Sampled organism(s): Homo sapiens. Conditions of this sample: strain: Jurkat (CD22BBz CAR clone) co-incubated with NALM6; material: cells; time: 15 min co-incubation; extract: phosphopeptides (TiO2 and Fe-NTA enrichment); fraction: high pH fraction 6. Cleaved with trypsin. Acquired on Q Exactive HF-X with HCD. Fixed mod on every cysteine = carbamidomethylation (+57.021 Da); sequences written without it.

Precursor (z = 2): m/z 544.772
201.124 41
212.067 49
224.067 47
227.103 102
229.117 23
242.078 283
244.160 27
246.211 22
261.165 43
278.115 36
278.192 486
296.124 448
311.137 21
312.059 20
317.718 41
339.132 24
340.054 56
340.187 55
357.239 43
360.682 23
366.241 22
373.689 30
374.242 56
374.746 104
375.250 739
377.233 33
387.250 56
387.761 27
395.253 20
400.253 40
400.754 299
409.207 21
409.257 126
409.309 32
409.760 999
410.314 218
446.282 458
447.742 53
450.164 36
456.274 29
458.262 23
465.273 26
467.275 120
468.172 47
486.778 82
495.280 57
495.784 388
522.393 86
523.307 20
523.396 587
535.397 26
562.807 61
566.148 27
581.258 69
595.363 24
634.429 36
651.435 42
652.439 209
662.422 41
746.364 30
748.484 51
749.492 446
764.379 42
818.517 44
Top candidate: GDS[Phospho]PELK[Label:2H(4)]PR[Label:13C(6)]
Assignment confidence: 99%
Lower-ranked matches: nothing close
Elemental formula: C36[13C]6H68[2H]4N13O18P; Calculated monoisotopic mass: 1087.5308 Da; Explained intensity: 65%; Bond coverage: 5 of 8; Protein match: Disabled homolog 2-interacting protein (DAB2IP, Q5VWQ8); Taxon: Homo sapiens; Precursor neutral mass: 1087.529 Da; Order not fixed by the main ion series: G1-S3, P8-R9
Peak assignments: int. PE 227.10; b3-H3PO4 242.08; int. LK[Label:2H(4)] 246.21; y2-NH3 261.17; y2 278.19; a3 312.06; y5-H2O++ 317.72; b4-H3PO4 339.13; b3 340.05; int. PEL 340.19; y6-H2O++ 366.24; y6++ 375.25; y7-H3PO4++ 409.76; y3 410.31; y8-H3PO4++ 467.28; b5-H3PO4 468.17; parent-H3PO4++ 495.78; y4 523.40; b5 566.15; b6-H3PO4 581.26; y5-H2O 634.43; y5 652.44; y6 749.49; y7-H3PO4 818.52